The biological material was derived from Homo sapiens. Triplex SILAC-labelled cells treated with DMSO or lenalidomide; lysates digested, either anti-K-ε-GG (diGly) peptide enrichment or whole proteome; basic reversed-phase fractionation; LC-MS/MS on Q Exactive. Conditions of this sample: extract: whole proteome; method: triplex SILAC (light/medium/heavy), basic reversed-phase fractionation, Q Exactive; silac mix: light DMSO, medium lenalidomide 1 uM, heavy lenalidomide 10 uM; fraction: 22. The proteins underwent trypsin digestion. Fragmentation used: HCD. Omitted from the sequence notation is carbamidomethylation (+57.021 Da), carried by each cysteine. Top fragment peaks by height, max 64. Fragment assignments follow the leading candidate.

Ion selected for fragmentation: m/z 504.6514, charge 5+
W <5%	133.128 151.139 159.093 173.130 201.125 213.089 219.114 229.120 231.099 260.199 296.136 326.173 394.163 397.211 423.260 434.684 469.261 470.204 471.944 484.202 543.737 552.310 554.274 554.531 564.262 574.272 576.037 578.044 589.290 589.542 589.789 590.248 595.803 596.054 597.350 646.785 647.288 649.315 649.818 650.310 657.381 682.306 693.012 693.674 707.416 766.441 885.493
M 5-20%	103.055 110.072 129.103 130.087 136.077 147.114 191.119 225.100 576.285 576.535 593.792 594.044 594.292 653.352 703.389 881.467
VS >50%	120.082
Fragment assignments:
ion	m/z
y1 +K	147.114
y2 +L	260.199
y3 +Y	423.260
y4 +E	552.310
y5 +T	653.352
y6 +L	766.441
y7 +D	881.467
y10++ +LAK	597.350
y12++ +PD	703.389
y12+++	469.261
y17+++	693.012
b2 +FA	219.114
y1-H2O	129.103
y1-NH3	130.087
a2	191.119
internal-DL-CO	201.125
internal-PD	213.089
internal-SH	225.100
internal-DL	229.120
internal-TE	231.099
internal-ASH	296.136
internal-PDL	326.173
internal-TEY	394.163
internal-PDLA	397.211
imm(H)	110.072
imm(F)	120.082
imm(Y)	136.077
Assignment: FASHCLM[Oxidation]NHPDLAKDLTEYLK 99%
Calculated mass: 2518.1985 Da | Bond coverage: 11 of 20 | Measured neutral mass: 2518.221 Da